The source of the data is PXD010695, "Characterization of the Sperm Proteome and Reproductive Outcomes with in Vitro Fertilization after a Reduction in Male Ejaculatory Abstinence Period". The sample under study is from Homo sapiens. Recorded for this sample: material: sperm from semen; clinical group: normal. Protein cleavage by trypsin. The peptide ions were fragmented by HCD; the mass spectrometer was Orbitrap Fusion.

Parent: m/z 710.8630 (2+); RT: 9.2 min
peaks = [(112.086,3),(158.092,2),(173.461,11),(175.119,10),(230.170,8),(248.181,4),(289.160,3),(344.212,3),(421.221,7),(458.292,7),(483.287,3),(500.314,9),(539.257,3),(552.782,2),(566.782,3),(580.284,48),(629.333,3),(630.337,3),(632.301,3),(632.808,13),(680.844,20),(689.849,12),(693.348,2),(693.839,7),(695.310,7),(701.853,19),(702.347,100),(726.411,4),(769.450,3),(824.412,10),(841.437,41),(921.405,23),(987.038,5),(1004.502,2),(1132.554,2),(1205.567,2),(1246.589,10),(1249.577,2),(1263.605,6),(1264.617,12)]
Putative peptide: (tmt)-NRPEDYQGGR (confidence 99%)
Elemental formula: C56[13C]4H94N19[15N]O20 | Mass error: +4.0 ppm | Share of listed intensity explained: 73% | From protein: Protein disulfide-isomerase A6 (PDIA6, Q15084) | Residues: 109-118 | Organism: Homo sapiens | Neutral mass: 1419.711 Da
Ion assignments: R-NH3 immonium (112.086); y1-NH3 (158.092); y1 (175.119); cleaved tag (230.170); y3 (289.160); b1 (344.212); b5 2+ (421.221); b2-NH3 (483.287); b2 (500.314); y9 2+ (539.257); b7 2+ (566.782); y5 (580.284); y6 (695.310); parent-H2O 2+ (701.853); parent-NH3 2+ (702.347); b4 (726.411); b5-NH3 (824.412); b5 (841.437); y8 (921.405); b6 (1004.502); b7 (1132.554); b9 (1246.589)